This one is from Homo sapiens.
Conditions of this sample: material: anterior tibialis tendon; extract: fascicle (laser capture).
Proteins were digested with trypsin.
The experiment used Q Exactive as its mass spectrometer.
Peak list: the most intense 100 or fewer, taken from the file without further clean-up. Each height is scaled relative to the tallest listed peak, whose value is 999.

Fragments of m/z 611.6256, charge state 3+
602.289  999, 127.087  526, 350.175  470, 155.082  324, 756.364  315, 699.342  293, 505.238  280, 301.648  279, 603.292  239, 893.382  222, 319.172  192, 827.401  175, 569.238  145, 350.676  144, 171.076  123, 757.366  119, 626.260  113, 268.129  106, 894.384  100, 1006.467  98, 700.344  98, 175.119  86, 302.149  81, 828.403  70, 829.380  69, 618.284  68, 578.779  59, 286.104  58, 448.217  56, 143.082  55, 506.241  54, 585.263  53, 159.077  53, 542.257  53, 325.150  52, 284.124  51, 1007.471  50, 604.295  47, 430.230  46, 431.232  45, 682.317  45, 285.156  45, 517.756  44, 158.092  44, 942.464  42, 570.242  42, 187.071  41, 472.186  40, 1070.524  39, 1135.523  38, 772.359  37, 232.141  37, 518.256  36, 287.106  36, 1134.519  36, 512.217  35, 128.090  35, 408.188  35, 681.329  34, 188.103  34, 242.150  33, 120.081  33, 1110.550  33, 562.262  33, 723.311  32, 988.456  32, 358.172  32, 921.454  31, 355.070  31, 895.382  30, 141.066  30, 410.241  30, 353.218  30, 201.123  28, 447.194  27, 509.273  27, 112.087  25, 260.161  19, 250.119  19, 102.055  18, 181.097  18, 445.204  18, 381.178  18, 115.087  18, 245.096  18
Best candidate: GPP[Oxidation]GPM[Oxidation]GPP[Oxidation]GLAGPPGESGR
Probability: 25%
Competing matches: GPP[Oxidation]GPM[Oxidation]GPP[Oxidation]GIAGPPGESGR, probability 25%; GPP[Oxidation]GP[Oxidation]MGPP[Oxidation]GLAGPPGESGR, probability 15%; anything else, probability 35%
What each peak is (top candidate): 102.055 is immonium E, 112.087 is immonium R-NH3, 127.087 is a2, 128.090 is a2 iso1, 143.082 is int P[Oxidation]G-CO, 155.082 is b2, 158.092 is y1-NH3, 159.077 is int GE-CO, 171.076 is int P[Oxidation]G, 175.119 is y1, 187.071 is int GE, 232.141 is y2, 242.150 is int GLA, 245.096 is int PM[Oxidation], 250.119 is b3-H2O, 268.129 is b3, 284.124 is int PGE, 301.648 is y6++, 302.149 is y6++ iso1, 319.172 is y3, 325.150 is b4, 350.175 is y7++, 350.676 is y7++ iso1, 381.178 is int PPGE, 448.217 is y4, 472.186 is int P[Oxidation]GPM[Oxidation]G, 505.238 is y5, 506.241 is y5 iso1, 509.273 is int PP[Oxidation]GLAG, 512.217 is int PP[Oxidation]GPM[Oxidation], 562.262 is b7-CH4SO, 569.238 is b6, 570.242 is b6 iso1, 585.263 is y6-NH3, 602.289 is y6, 603.292 is y6 iso1, 604.295 is y6 iso2, 626.260 is b7, 681.329 is y7-H2O, 682.317 is y7-NH3, 699.342 is y7, 700.344 is y7 iso1, 723.311 is b8, 756.364 is y8, 757.366 is y8 iso1, 772.359 is b9-CH4SO, 827.401 is y9, 828.403 is y9 iso1, 829.380 is b10-CH4SO, 893.382 is b10, 894.384 is b10 iso1, 895.382 is b10 iso2, 942.464 is b11-CH4SO, 988.456 is b11-H2O, 1006.467 is b11, 1007.471 is b11 iso1, 1070.524 is b13-CH4SO, 1110.550 is y12, 1134.519 is b13, 1135.523 is b13 iso1